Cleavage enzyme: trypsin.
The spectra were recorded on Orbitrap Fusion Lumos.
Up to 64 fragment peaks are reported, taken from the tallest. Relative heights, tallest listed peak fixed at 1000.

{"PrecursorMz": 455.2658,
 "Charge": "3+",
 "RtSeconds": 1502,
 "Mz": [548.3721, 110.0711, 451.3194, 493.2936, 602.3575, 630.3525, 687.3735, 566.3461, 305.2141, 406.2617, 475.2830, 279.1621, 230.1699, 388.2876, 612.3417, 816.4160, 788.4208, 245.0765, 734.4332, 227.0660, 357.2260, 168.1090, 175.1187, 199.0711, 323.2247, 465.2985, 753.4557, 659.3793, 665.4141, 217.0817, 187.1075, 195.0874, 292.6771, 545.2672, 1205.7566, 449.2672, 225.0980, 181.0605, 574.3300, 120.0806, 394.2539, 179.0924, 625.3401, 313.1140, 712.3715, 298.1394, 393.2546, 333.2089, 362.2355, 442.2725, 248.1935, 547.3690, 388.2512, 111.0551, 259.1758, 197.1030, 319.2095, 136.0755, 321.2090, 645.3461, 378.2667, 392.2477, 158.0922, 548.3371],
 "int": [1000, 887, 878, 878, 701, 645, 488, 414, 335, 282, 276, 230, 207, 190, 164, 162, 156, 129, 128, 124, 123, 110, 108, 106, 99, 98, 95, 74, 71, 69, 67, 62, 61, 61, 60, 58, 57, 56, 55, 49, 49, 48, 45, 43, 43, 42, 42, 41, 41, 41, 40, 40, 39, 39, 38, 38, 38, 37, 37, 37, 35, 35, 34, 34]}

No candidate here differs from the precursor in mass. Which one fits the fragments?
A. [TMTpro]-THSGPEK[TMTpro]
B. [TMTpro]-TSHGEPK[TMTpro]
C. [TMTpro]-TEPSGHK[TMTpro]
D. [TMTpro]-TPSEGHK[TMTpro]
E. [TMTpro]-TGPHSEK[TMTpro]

Choice B, [TMTpro]-TSHGEPK[TMTpro]. Matches among the b and y ions: 5 for A, 8 for B, 2 for C, 2 for D and 2 for E.

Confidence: 99%
Peaks accounted for: 110.0711 imm(H), 195.0874 int. HG, 197.1030 int. SH-CO, 225.0980 int. SH, 305.2141 tag ion, 378.2667 a1, 406.2617 b1, 451.3194 y1, 465.2985 a2, 475.2830 b2-H2O, 493.2936 b2, 548.3721 y2, 602.3575 a3, 612.3417 b3-H2O, 630.3525 b3, 659.3793 a4, 687.3735 b4, 734.4332 y4, 788.4208 a5, 816.4160 b5